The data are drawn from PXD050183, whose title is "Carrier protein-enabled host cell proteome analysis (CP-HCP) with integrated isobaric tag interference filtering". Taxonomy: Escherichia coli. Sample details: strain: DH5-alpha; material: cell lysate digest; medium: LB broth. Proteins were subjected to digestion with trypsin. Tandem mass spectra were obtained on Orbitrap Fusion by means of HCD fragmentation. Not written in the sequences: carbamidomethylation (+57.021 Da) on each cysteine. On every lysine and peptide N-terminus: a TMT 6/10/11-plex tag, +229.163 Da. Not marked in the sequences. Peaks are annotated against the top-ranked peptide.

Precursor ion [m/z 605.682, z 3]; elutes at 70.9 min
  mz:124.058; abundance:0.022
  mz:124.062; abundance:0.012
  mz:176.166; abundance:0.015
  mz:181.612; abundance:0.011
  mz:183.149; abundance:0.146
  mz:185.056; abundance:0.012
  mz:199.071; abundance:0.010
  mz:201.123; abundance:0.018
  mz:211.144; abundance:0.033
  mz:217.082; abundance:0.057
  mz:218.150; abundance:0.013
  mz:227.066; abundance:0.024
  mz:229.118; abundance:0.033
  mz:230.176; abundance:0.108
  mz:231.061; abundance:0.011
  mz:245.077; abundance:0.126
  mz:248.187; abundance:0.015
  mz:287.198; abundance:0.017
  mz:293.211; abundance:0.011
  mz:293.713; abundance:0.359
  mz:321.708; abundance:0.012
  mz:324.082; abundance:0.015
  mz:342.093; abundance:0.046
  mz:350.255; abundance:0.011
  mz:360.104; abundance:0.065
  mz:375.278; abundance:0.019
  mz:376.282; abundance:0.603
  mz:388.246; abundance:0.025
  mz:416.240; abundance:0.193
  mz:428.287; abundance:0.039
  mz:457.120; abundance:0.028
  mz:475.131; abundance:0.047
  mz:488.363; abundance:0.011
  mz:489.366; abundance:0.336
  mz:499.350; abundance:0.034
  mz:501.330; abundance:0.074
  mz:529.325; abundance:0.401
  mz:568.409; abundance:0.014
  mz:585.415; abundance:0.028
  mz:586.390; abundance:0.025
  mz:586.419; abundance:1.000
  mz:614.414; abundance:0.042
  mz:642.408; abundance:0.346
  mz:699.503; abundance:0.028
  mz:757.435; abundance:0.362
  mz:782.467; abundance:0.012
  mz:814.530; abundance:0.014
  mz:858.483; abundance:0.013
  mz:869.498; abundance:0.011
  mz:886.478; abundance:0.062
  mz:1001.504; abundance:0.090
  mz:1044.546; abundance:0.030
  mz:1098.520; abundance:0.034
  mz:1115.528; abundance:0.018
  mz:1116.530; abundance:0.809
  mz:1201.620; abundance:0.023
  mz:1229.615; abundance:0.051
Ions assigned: 183.15 is LP-28 internal | 201.12 is ID-28 internal | 211.14 is LP internal | 217.08 is DE-28 internal | 227.07 is DE-18 internal | 229.12 is ID internal | 231.06 is DD internal | 245.08 is DE internal | 287.20 is b(1) | 293.71 is y(3)^2+ | 350.26 is y(4)^2+ | 376.28 is y(1) | 388.25 is a(2) | 416.24 is b(2) | 489.37 is y(2) | 501.33 is a(3) | 529.33 is b(3) | 568.41 is y(3)-18 | 586.42 is y(3) | 614.41 is a(4) | 642.41 is b(4) | 699.50 is y(4) | 757.44 is b(5) | 814.53 is y(5) | 858.48 is a(6) | 886.48 is b(6) | 1001.50 is b(7) | 1098.52 is b(8)-18 | 1116.53 is b(8) | 1201.62 is a(9) | 1229.62 is b(9)
Proposed sequence: GEIIDEDDLPIK
Match confidence: 99%
Mods: only the fixed ones
Matched intensity: 89%
Bond coverage: 11 of 11
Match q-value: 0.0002
From protein: Serine--tRNA ligase (serS, P0A8L3)
Species: Escherichia coli